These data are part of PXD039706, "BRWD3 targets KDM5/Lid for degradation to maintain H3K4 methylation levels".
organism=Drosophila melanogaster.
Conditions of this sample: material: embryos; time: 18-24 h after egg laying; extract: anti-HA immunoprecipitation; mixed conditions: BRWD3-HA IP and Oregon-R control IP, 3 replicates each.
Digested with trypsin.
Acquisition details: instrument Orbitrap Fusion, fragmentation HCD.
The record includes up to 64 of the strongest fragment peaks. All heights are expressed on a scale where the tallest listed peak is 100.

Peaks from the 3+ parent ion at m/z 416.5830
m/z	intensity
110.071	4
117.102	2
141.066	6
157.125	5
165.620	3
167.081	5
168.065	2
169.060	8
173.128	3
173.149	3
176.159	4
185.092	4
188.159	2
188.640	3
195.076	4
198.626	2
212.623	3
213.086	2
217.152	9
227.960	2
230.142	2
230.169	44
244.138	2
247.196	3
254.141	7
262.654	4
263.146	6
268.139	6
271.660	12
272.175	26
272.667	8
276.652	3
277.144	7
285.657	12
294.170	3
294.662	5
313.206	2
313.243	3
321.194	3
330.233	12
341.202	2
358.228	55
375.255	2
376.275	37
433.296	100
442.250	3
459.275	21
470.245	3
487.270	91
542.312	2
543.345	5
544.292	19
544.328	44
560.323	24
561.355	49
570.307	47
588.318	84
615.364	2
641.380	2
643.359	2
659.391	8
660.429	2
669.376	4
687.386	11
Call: (tmt)-QETVQGK(tmt)
Probability: 99%
Calculated monoisotopic mass: 1246.7287 Da
Precursor error: -1.2 ppm
Bonds covered: 6 of 6
Protein match: Spectrin beta chain (beta-Spec, Q00963)
Position in protein: 278-284
Protein's organism: Drosophila melanogaster
Measured neutral mass: 1246.727 Da
Stretches of unproven order: none
Ions assigned: 188.64 -> y1^2, 217.15 -> y2^2, 230.17 -> tag ion, 272.67 -> y3-NH3^2, 330.23 -> a1, 358.23 -> b1, 376.28 -> y1, 433.30 -> y2, 459.28 -> a2, 470.25 -> b2-NH3, 487.27 -> b2, 543.35 -> y3-H2O, 544.33 -> y3-NH3, 560.32 -> a3, 561.36 -> y3, 570.31 -> b3-H2O, 588.32 -> b3, 659.39 -> a4, 660.43 -> y4, 669.38 -> b4-H2O, 687.39 -> b4